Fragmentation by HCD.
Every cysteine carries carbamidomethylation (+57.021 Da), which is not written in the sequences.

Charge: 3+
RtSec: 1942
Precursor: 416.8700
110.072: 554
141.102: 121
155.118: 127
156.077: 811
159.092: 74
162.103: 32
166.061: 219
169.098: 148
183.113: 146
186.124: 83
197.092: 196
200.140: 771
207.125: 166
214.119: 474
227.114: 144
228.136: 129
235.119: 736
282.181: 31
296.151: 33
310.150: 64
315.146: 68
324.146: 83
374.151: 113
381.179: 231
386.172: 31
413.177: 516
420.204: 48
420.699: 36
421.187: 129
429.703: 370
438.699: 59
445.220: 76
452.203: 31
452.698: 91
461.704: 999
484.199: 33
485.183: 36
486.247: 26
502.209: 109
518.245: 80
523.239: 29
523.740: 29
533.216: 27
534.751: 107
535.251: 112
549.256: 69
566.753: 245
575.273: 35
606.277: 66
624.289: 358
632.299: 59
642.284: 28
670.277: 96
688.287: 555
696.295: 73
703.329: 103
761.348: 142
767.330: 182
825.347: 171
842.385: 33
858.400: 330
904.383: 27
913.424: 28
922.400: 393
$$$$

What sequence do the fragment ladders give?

Charge 3+ and m/z 416.8700 put the neutral mass of the precursor at 1247.588 Da.

Here is the y series, read from the C-terminus and starting from water plus a proton (19.018):
y1 156.077: +137.059 = H
y2 227.114: +71.037 = A
y3 374.151: +147.037 = M(+15.99)
y4 502.209: +128.058 = Q
y5 688.287: +186.078 = W
y6 825.347: +137.060 = H
y7 922.400: +97.053 = P
Step from the last y ion to MH+: 326.20 = residues not identified by this step

So far the sequence reads [gap 326.20]PHWQM(+15.99)AH, with masses in place of the unread parts.

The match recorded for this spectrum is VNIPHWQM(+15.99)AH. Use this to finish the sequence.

The gap of 326.20 is VNI, calculated 326.195.
Whole peptide: calculated 1247.587 Da, measured 1247.588.

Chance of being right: 99%
Ion assignments: y1 156.077, y2 227.114, y3 374.151, y4 502.209, y5 688.287, y6 825.347, y6^2 413.177, y7 922.400, y7^2 461.704, y8^2 518.245, y9^2 575.273, b2 214.119, y3-CH4SO 310.150, y4-H2O 484.199, y4-NH3 485.183, y5-CH4SO 624.289, y6-CH4SO 761.348, y6-CH4SO^2 381.179, y7-CH4SO 858.400, y7-CH4SO^2 429.703, y8-CH4SO^2 486.247, y9-NH3^2 566.753, b2-NH3 197.092, a2 186.124, int NI-CO 200.140, int PH-CO 207.125, int NI 228.136, int PH 235.119, int HW-CO 296.151, int WQ 315.146, int HW 324.146, int HWQ 452.203, int WQM(+15.99)A 533.216, int PHWQ 549.256, int PHWQM(+15.99) 696.295, int PHWQM(+15.99)A 767.330, immonium H 110.072, immonium W 159.092